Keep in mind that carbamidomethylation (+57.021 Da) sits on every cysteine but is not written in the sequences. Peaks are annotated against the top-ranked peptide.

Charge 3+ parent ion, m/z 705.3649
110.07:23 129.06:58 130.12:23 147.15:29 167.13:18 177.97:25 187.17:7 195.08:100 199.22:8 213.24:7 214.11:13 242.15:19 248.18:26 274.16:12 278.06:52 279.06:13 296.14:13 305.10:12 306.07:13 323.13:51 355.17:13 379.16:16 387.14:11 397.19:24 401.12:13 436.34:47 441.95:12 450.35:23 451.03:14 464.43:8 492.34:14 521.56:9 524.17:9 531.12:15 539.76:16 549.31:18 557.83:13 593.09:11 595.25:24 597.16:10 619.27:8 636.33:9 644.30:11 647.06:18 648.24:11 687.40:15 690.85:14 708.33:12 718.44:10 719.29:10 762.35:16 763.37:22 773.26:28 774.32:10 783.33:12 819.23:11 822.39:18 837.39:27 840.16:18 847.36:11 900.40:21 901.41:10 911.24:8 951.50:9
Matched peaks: 147.15 [y1], 248.18 [y2], 524.17 [y4], 595.25 [y5], 708.33 [y6], 837.39 [y7], 539.76 [y9++], 647.06 [y11++], 783.33 [y14++], 840.16 [y15++], 195.08 [b2], 323.13 [b3], 436.34 [b4], 549.31 [b5], 636.33 [b6], 822.39 [b8], 129.06 [y1-H2O], 305.10 [b3-H2O], 306.07 [b3-NH3], 619.27 [b6-NH3], 167.13 [a2], 110.07 [immonium H]
ID: GHQLLSADVDIKELAM[+15.9949]ETK (99%)
Mods: oxidation on M16 | Formula: C90H152N24O32S | Mass error: +0.2 ppm | Cleavages seen: 13 of 18 | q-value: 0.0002 | Measured neutral mass: 2113.073 Da | Order taken from the database: G1-H2, A7-D8, V9-D10, I11-K12, M16-E17

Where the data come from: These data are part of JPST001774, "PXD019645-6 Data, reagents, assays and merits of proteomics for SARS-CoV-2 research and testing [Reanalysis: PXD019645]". The data also support Vero E6 genome annotation and spectral libraries for DIA and PRM assays of viral proteins. Cell line lysates digested to peptides, analysed on an Orbitrap Fusion Lumos; includes stable isotope labelled and PRM assays; these runs are reprocessed search results. Enzymatic digestion was performed using trypsin. Analysis was carried out on Orbitrap Fusion Lumos. Low-resolution MS/MS; allow 0.5 m/z on fragment masses.